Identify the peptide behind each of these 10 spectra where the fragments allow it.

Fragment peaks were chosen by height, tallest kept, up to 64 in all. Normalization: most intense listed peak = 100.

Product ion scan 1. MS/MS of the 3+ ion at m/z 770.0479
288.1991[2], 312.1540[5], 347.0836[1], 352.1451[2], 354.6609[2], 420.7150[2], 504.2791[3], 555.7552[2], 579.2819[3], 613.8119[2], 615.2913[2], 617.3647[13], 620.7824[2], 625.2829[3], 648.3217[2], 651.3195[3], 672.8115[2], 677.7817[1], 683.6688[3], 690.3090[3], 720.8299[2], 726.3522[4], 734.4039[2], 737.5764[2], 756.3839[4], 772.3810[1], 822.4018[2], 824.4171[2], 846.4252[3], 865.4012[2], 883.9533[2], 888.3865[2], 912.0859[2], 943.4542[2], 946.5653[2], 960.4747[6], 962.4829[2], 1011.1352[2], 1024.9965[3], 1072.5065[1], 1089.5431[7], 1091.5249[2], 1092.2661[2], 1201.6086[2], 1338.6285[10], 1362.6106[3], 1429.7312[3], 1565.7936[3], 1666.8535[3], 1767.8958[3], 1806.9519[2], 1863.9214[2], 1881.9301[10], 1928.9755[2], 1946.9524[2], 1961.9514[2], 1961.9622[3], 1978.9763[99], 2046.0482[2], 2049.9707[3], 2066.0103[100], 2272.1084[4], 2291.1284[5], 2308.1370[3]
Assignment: EISPDTTLLDLQNNDISELR with a sodium ion in place of a proton (+21.982 Da); the site is not settled (0.90)
Peaks accounted for:
  288.20 y2+
  312.15 b3-H2O+
  504.28 y4+
  617.36 y5+
  625.28 b6-H2O+
  726.35 y12++
  824.42 y14-H2O++
  846.43 y7+
  883.95 y15++
  943.45 y8-NH3+
  960.47 y8+
  1025.00 y18-NH3++
  1201.61 y10+
  1338.63 y11+
  1863.92 y16-H2O+
  1881.93 y16+
  1961.95 y17-NH3+
  1978.98 y17+
  2066.01 y18+
  2308.14 parent+

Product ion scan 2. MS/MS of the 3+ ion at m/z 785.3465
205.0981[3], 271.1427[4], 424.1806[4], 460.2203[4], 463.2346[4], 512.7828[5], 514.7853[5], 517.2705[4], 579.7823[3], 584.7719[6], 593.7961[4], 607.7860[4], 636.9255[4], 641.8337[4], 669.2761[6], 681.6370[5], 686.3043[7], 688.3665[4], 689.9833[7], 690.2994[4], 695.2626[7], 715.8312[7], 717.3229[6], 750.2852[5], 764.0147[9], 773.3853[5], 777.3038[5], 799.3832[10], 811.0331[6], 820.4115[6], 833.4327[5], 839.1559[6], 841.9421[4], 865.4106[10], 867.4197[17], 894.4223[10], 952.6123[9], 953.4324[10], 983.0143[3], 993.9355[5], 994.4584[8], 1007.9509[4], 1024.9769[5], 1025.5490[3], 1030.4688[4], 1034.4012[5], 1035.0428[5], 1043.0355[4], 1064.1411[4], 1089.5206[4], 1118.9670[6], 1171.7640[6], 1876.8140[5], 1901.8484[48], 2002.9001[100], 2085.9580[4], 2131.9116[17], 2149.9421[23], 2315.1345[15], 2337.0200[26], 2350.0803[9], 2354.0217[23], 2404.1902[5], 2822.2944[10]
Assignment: GFM[+15.9949]TN[+0.9840]GADIDEC[+57.0215]KVIHDVC[+57.0215]R (0.55)
Peaks accounted for:
  205.10 b2+
  593.80 y9++
  669.28 y5-NH3+
  686.30 y5+
  715.83 y11++
  764.01 parent-CH4SO+++
  799.38 y6+
  865.41 y14++
  1901.85 y16+
  2002.90 y17+
  2131.91 y18-H2O+
  2149.94 y18+
  2354.02 parent+

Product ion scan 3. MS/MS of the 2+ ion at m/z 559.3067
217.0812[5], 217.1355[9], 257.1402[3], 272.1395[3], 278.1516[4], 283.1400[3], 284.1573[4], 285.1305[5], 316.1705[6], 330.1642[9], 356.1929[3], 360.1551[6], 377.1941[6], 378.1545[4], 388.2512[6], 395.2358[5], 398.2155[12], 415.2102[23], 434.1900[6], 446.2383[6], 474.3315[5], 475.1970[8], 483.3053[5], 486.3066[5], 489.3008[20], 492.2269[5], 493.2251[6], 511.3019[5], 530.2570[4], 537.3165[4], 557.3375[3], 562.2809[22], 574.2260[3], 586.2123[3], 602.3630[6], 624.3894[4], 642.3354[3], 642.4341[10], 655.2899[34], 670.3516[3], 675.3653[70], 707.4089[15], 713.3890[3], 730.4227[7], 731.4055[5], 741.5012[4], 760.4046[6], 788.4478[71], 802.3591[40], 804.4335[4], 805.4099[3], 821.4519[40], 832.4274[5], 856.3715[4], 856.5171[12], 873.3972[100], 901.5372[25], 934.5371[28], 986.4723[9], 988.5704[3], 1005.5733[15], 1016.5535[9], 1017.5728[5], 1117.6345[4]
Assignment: TDILLFHMK (0.99)
Intensity explained: 33%
Peaks accounted for:
  217.08 b2+
  278.15 y2+
  330.16 b3+
  398.22 LFH internal
  415.21 y3+
  511.30 LLFH internal
  562.28 y4+
  675.37 y5+
  788.45 y6+
  901.54 y7+
  1016.55 y8+

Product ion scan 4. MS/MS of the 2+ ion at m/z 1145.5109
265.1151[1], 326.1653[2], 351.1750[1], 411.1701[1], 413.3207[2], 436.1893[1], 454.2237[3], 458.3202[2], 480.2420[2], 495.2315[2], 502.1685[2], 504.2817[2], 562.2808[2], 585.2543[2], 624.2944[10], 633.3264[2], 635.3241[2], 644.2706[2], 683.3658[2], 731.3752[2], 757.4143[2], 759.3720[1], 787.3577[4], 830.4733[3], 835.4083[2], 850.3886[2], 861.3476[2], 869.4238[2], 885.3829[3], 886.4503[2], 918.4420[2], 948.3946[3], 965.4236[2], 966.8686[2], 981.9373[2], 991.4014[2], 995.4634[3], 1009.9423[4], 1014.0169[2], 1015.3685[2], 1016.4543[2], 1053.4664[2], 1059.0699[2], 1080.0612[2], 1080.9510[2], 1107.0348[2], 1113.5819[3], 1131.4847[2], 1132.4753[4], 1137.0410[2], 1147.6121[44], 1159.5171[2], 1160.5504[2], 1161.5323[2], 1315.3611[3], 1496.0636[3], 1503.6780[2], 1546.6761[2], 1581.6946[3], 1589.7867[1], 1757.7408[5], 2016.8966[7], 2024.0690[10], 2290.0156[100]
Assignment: no reliable match

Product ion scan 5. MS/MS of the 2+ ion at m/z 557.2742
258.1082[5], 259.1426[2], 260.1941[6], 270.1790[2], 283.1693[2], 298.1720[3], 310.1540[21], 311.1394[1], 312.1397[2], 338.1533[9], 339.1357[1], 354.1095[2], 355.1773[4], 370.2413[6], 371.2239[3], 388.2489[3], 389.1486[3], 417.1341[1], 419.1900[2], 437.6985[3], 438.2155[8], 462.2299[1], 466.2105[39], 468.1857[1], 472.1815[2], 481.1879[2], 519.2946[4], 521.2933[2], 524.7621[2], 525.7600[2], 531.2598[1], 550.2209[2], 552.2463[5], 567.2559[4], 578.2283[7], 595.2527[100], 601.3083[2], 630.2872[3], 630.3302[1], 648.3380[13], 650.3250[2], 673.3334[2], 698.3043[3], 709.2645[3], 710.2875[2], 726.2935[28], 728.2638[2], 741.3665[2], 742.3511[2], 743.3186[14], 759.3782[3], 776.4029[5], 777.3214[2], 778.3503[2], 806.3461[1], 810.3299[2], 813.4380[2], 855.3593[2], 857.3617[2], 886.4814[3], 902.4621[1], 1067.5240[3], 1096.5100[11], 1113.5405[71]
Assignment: AQ[+0.9840]HQEVC[+57.0215]LK (0.80)
Peaks accounted for:
  258.11 QE internal
  260.19 y2+
  310.15 a3+
  389.15 EVC[+57.0215] internal
  466.21 b4+
  519.29 y4+
  567.26 a5+
  578.23 b5-NH3+
  595.25 b5+
  630.33 y5-H2O+
  648.34 y5+
  759.38 y6-NH3+
  776.40 y6+
  1113.54 parent+

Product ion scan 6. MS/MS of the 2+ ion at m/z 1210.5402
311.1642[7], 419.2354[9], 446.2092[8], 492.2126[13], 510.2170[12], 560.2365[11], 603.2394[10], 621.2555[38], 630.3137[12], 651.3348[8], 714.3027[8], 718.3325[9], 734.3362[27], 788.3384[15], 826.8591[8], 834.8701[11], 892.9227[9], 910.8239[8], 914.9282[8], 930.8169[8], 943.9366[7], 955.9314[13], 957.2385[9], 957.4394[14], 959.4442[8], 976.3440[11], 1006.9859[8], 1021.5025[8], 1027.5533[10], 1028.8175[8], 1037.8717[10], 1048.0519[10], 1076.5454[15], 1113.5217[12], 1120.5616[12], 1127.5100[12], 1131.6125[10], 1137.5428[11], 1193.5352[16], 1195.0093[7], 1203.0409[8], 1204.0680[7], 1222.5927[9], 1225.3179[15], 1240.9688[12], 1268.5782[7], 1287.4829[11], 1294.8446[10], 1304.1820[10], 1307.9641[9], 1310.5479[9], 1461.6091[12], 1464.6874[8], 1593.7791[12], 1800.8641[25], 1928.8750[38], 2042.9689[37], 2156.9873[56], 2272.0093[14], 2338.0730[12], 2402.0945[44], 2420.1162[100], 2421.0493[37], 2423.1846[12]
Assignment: EENLSMHQM[+15.9949]LDQTLLELN[+0.9840]NM (0.25) or EENLSM[+15.9949]HQMLDQTLLELNN[+0.9840]M (0.10) or EENLSM[+15.9949]HQMLDQTLLELN[+0.9840]NM (0.10)
Peaks accounted for (best match):
  446.21 NLSM internal
  492.21 y4+
  603.24 y5-H2O+
  621.26 y5+
  734.34 y6+
  834.87 b14-H2O++
  955.93 b16-H2O++
  1127.51 b19-NH3++
  1928.88 b16+
  2156.99 b18+

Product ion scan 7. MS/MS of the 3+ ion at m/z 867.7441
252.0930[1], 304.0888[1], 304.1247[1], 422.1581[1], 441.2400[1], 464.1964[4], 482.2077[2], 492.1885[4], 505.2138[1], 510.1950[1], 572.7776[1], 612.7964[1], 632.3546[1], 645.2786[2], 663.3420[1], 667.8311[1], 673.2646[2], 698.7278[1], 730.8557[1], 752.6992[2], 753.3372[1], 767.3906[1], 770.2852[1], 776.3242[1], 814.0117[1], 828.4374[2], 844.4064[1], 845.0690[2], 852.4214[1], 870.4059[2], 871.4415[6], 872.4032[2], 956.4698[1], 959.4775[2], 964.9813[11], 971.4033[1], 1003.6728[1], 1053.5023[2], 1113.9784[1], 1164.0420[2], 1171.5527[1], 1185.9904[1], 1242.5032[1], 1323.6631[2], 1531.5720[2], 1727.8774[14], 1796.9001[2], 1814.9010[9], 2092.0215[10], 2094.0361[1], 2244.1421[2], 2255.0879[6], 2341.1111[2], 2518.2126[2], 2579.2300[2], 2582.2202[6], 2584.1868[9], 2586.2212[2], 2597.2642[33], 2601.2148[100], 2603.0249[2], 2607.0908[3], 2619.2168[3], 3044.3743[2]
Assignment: AGMSYYNSPGLHVQHMGTSHGITR (0.99)
Intensity explained: 61%
Peaks accounted for:
  482.21 a5+
  492.19 b5-H2O+
  510.20 b5+
  612.80 y11++
  632.35 PGLHVQ internal
  673.26 b6+
  730.86 y13++
  753.34 b14++
  770.29 b7-NH3+
  828.44 y8+
  956.47 y18-NH3++
  959.48 y9+
  964.98 y18++
  971.40 b9+
  1171.55 y21++
  1323.66 y12+
  1727.88 y16+
  1796.90 y17-H2O+
  1814.90 y17+
  2092.02 y19+
  2255.09 y20+
  2601.21 parent+

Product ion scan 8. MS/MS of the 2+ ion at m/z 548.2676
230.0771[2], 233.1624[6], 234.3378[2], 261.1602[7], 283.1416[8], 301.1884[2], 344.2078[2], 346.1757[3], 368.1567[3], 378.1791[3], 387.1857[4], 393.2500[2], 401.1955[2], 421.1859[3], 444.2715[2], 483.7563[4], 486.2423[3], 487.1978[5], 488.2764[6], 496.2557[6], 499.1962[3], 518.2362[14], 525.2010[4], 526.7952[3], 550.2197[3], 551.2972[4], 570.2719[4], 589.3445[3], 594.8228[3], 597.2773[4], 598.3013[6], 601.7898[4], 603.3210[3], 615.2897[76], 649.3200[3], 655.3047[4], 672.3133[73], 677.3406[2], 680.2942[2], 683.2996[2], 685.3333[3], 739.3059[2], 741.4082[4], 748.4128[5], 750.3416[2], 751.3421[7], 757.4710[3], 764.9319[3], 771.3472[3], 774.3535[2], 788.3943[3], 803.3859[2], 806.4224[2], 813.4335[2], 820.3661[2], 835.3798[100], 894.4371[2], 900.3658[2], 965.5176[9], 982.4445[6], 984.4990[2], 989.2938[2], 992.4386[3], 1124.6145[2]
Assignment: LFYGPPGC[+57.0215]GK (0.99)
Intensity explained: 61%
Peaks accounted for:
  233.16 a2+
  261.16 b2+
  421.19 y4+
  518.24 y5+
  615.29 y6+
  672.31 y7+
  835.38 y8+
  982.44 y9+

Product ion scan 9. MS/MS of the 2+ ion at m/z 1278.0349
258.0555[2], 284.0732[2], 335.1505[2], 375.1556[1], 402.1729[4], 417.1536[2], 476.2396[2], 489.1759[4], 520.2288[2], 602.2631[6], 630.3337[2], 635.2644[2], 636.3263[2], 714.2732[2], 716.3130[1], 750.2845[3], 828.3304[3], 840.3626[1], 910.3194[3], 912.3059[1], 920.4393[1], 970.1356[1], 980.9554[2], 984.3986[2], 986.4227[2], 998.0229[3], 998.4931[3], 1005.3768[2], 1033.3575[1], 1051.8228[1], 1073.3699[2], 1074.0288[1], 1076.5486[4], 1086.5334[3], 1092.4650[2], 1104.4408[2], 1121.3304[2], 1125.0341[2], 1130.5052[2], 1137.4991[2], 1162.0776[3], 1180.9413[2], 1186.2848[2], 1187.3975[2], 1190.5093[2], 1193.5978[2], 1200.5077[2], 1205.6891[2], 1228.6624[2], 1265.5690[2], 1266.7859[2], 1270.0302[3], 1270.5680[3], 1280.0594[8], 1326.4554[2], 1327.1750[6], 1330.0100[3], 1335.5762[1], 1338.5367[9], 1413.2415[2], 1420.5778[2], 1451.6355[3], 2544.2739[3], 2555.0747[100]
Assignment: NC[+57.0215]VDINEC[+57.0215]VLN[+0.9840]SLLC[+57.0215]DN[+0.9840]GQC[+57.0215]R (0.90)
Intensity explained: 57%
Peaks accounted for:
  258.06 b2-NH3+
  335.15 y2+
  489.18 b4+
  520.23 y4+
  602.26 b5+
  635.26 y5+
  716.31 b6+
  750.28 y6+
  828.33 b7-NH3+
  910.32 y7+
  1005.38 b8+
  1104.44 b9+
  1200.51 b10-NH3+
  1338.54 y11+
  1451.64 y12+
  2555.07 parent+

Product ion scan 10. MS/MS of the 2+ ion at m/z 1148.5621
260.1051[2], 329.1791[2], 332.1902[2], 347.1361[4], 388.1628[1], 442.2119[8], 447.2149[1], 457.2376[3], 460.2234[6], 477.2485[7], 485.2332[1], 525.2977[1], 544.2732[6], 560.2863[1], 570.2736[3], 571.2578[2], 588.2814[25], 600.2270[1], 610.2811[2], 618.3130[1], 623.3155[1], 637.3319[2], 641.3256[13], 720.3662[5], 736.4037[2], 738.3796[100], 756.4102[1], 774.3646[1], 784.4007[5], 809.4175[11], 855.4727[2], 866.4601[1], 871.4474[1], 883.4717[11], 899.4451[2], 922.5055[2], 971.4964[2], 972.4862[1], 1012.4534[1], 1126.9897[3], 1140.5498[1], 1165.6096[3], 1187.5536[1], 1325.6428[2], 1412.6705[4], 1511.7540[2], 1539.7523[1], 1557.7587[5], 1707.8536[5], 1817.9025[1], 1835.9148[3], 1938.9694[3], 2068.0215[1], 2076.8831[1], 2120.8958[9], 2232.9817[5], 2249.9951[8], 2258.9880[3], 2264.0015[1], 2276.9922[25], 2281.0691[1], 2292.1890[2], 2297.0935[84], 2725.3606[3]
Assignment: MQSLQPVVSC[+57.0215]GWLAPPPN[+0.9840]GQK selected as M+1 (0.90)
Intensity explained: 56%
Peaks accounted for:
  260.11 b2+
  332.19 y3+
  347.14 b3+
  442.21 b4-H2O+
  447.21 y4+
  457.24 QSLQ internal
  460.22 b4+
  544.27 y5+
  560.29 a5+
  570.27 b5-H2O+
  571.26 b5-NH3+
  588.28 b5+
  641.33 y6+
  738.38 y7+
  756.41 a7+
  784.40 b7+
  809.42 y8+
  855.47 a8+
  883.47 b8+
  922.51 y9+
  1165.61 y11+
  1187.55 b11+
  1325.64 y12+
  1412.67 y13+
  1511.75 y14+
  1539.75 b14-H2O+
  1557.76 b14+
  1707.85 y16+
  1817.90 y17-H2O+
  1835.91 y17+

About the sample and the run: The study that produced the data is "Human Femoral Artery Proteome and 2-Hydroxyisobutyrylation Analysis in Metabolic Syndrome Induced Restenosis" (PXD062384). Sample species: Homo sapiens. The proteins underwent trypsin digestion. The spectra were recorded on timsTOF Pro. Charge deconvolution was applied to those fragments whose charge was readable.